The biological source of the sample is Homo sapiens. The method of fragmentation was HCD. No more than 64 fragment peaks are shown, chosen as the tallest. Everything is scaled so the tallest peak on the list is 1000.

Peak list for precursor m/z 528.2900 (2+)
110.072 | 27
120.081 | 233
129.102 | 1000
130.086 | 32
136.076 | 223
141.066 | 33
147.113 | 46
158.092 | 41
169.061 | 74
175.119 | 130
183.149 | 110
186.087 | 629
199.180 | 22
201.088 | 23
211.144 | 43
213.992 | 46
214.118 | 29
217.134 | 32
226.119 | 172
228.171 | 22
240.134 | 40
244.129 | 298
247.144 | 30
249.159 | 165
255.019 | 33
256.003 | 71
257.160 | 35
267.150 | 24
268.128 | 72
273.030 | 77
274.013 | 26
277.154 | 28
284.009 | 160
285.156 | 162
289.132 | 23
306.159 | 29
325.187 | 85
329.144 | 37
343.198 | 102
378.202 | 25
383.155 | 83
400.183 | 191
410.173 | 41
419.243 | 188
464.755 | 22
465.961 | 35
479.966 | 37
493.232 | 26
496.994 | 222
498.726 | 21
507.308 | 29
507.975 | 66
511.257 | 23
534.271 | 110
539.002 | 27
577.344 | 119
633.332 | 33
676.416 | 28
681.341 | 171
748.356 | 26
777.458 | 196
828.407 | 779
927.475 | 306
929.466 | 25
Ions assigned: [(175.119, "y1"), (306.159, "y2"), (419.243, "y3"), (534.271, "y4"), (681.341, "y5"), (828.407, "y6"), (927.475, "y7"), (228.171, "b2"), (158.092, "y1-NH3"), (289.132, "y2-NH3"), (211.144, "b2-NH3"), (410.173, "internal FFD"), (120.081, "F immonium")]
Rank 1: KVFFDLMR
Posterior probability: 99%
Mods: none | Molecular formula: C50H78N12O11S | Error: +2.0 ppm | Backbone bonds with an ion: 7 of 7 | Measured neutral mass: 1054.565 Da